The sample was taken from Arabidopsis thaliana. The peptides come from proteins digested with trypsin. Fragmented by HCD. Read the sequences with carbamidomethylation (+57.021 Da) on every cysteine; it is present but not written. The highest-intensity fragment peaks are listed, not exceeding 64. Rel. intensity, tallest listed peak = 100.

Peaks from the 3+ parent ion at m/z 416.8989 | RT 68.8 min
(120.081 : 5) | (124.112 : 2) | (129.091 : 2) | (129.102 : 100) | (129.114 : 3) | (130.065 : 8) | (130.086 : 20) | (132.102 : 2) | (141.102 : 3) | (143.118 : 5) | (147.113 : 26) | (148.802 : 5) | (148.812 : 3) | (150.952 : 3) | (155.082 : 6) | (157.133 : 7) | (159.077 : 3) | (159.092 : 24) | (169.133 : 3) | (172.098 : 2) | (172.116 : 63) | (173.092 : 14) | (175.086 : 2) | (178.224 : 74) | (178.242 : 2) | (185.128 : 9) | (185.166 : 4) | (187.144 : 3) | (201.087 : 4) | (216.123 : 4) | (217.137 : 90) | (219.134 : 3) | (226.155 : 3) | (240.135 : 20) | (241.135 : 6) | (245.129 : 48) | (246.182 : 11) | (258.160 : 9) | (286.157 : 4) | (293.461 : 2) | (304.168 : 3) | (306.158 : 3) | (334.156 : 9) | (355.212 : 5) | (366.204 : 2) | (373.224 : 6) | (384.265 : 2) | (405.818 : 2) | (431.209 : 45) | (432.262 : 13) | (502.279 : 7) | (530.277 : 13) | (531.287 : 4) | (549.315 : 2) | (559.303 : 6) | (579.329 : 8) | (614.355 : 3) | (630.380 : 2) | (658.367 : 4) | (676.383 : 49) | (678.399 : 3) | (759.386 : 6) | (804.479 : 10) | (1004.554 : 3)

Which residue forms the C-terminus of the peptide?
The residue is lysine (K).

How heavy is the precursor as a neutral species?
In daltons, 1247.675, from (m/z − 1.00728) × 3.

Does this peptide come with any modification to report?
No.

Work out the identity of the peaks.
{"147.113": "y_1", "246.182": "y_2", "432.262": "y_3", "579.329": "y_4", "676.383": "y_5", "804.479": "y_6", "1004.554": "y_8", "245.129": "b_2", "129.102": "y_1-H2O", "130.086": "y_1-NH3", "217.137": "a_2", "373.224": "int KPF", "431.209": "int PFW", "530.277": "int PFWV", "559.303": "int KPFW", "120.081": "Imm-F", "159.092": "Imm-W"}

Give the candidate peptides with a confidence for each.
1) MIAEKPFWVK (99%)